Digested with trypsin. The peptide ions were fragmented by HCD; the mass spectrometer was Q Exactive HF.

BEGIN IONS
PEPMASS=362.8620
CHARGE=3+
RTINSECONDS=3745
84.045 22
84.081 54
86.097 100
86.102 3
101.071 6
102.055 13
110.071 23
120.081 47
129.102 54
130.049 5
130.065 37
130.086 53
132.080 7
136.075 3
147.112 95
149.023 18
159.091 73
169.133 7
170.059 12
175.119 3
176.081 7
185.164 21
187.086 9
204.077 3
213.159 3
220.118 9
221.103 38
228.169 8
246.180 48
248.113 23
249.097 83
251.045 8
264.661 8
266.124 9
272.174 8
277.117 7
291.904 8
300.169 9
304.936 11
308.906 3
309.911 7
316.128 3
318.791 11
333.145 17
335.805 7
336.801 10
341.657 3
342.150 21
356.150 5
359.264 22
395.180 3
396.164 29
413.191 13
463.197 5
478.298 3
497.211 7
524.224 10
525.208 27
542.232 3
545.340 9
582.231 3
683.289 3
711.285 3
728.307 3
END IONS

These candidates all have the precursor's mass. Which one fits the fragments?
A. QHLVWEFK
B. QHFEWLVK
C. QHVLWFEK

Option: B; peptide: QHFEWLVK. Matches (b and y ions) = 2 for A, 8 for B and 2 for C.

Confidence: 99%
Fragment assignments: {"147.112": "y1", "246.180": "y2", "359.264": "y3", "545.340": "y4", "266.124": "b2", "413.191": "b3", "542.232": "b4", "728.307": "b5", "129.102": "y1-18", "130.086": "y1-17", "228.169": "y2-18", "264.661": "y4-17^2+", "248.113": "b2-18", "249.097": "b2-17", "395.180": "b3-18", "396.164": "b3-17", "524.224": "b4-18", "525.208": "b4-17", "711.285": "b5-17", "356.150": "b5-17^2+", "101.071": "a1", "185.164": "int(LV-28)", "213.159": "int(LV)", "272.174": "int(WL-28)", "277.117": "int(FE)", "300.169": "int(WL)", "316.128": "int(EW)", "463.197": "int(FEW)", "84.045": "immonium E-18", "84.081": "immonium K-17", "86.097": "immonium L/I", "102.055": "immonium E", "110.071": "immonium H", "120.081": "immonium F", "159.091": "immonium W"}